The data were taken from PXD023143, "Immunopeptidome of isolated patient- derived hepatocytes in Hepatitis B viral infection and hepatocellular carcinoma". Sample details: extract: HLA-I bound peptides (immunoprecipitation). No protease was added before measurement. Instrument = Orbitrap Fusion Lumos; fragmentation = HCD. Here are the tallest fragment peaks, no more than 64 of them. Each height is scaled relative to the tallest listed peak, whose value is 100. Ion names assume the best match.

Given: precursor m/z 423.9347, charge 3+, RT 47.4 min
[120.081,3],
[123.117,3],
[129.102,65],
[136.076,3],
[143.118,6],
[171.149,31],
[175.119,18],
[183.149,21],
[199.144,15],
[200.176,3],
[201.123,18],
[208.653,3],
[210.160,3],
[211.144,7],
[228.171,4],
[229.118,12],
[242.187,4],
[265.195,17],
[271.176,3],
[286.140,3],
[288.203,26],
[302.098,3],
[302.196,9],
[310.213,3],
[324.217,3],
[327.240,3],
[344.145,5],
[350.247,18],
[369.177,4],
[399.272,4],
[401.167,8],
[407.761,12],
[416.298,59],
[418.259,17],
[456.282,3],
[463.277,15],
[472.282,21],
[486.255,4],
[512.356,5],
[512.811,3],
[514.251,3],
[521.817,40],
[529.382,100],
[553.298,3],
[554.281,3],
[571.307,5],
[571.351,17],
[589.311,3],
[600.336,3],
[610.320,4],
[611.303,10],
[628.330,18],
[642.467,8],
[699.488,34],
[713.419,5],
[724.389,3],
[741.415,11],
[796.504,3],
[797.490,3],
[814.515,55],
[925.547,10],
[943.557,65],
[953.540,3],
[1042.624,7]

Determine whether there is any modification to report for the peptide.
No, nothing to report.

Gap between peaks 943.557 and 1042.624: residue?
That is a gap of 99.067, so it matches valine (V) (residue mass 99.068).

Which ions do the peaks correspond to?
175.119	y1
288.203	y2
416.298	y3
208.653	y3++
529.382	y4
265.195	y4++
642.467	y5
699.488	y6
350.247	y6++
814.515	y7
407.761	y7++
943.557	y8
472.282	y8++
1042.624	y9
521.817	y9++
571.351	y10++
228.171	b2
327.240	b3
456.282	b4
571.307	b5
628.330	b6
741.415	b7
271.176	y2-NH3
399.272	y3-NH3
512.356	y4-NH3
796.504	y7-H2O
797.490	y7-NH3
925.547	y8-H2O
463.277	y8-H2O++
512.811	y9-H2O++
210.160	b2-H2O
211.144	b2-NH3
310.213	b3-NH3
553.298	b5-H2O
554.281	b5-NH3
610.320	b6-H2O
611.303	b6-NH3
724.389	b7-NH3
200.176	a2
600.336	a6
713.419	a7
418.259	p-NH3+++
171.149	int. VV-CO
199.144	int. VV
201.123	int. VE-CO
229.118	int. VE
242.187	int. LK
286.140	int. DGI
302.098	int. EDG
344.145	int. VED
401.167	int. VEDG

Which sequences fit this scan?
KVVEDGILKLR [secure]

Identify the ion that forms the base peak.
It is y4 at m/z 529.382: the last 4 residues (LKLR), charge 1+.